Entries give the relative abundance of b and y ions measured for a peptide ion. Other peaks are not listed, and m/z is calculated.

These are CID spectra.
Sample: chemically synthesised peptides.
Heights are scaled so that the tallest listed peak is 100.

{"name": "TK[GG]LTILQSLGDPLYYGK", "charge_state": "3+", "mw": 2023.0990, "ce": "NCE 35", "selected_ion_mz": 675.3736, "Mz": [204.13, 344.19, 367.20, 370.70, 392.75, 457.28, 500.30, 513.27, 530.26, 556.84, 558.32, 585.35, 620.81, 643.34, 691.39, 733.90, 740.40, 747.93, 784.49, 829.46, 840.96, 855.42, 910.99, 912.55, 939.50, 999.58, 1025.53, 1112.67, 1284.72], "ab": [4, 2, 16, 5, 4, 9, 9, 7, 8, 42, 5, 15, 7, 14, 1, 1, 19, 6, 10, 13, 2, 17, 37, 100, 1, 5, 6, 7, 1], "assignment": ["y2", "b2", "y3", "y6++", "b6++", "b3", "b8++", "y9++", "y4", "b9++", "b4", "b10++", "y11++", "y5", "b12++", "y13++", "y6", "b13++", "b6", "b14++", "y15++", "y7", "b15++", "b7", "b16++", "b8", "y9", "b9", "b11"]}

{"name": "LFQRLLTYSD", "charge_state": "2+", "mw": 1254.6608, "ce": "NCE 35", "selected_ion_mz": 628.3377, "Mz": [221.08, 261.16, 384.14, 389.22, 436.77, 485.19, 498.26, 518.30, 545.32, 561.82, 571.80, 598.27, 658.40, 711.36, 771.49, 867.46, 872.54, 995.52, 1035.60], "ab": [13, 3, 16, 1, 1, 43, 4, 14, 6, 22, 3, 10, 11, 3, 100, 5, 42, 13, 36], "assignment": ["y2", "b2", "y3", "b3", "b7++", "y4", "y8++", "b8++", "b4", "b9++", "y9++", "y5", "b5", "y6", "b6", "y7", "b7", "y8", "b8"]}

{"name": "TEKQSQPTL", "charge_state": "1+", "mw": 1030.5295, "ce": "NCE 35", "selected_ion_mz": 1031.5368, "Mz": [330.20, 359.19, 458.26, 487.25, 574.28, 673.35, 702.34, 799.39, 801.45, 900.44, 930.49], "ab": [4, 2, 2, 20, 8, 4, 100, 3, 33, 12, 2], "assignment": ["y3", "b3", "y4", "b4", "b5", "y6", "b6", "b7", "y7", "b8", "y8"]}

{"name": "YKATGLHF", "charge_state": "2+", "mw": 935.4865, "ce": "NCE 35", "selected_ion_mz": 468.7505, "Mz": [166.09, 292.17, 303.15, 363.20, 386.21, 387.22, 416.23, 473.25, 574.30, 634.36, 645.34, 771.41, 773.43], "ab": [5, 37, 11, 10, 46, 18, 5, 1, 21, 7, 100, 8, 2], "assignment": ["y1", "b2", "y2", "b3", "b7++", "y7++", "y3", "y4", "y5", "b6", "y6", "b7", "y7"]}

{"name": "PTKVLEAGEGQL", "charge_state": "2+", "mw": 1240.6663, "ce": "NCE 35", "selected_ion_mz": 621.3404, "Mz": [199.11, 260.16, 317.18, 327.20, 334.70, 370.22, 398.73, 426.27, 446.22, 463.25, 491.76, 503.25, 522.29, 539.36, 555.79, 572.81, 574.28, 668.40, 703.33, 739.43, 796.46, 816.41, 915.48, 925.50, 982.52, 1043.57, 1110.58, 1144.62], "ab": [6, 5, 10, 27, 2, 2, 3, 30, 5, 8, 7, 44, 8, 74, 55, 10, 85, 100, 47, 71, 14, 26, 17, 42, 22, 15, 5, 5], "assignment": ["b2", "y2", "y3", "b3", "b6++", "b7++", "b8++", "b4", "y4", "b9++", "b10++", "y5", "y10++", "b5", "b11++", "y11++", "y6", "b6", "y7", "b7", "b8", "y8", "y9", "b9", "b10", "y10", "b11", "y11"]}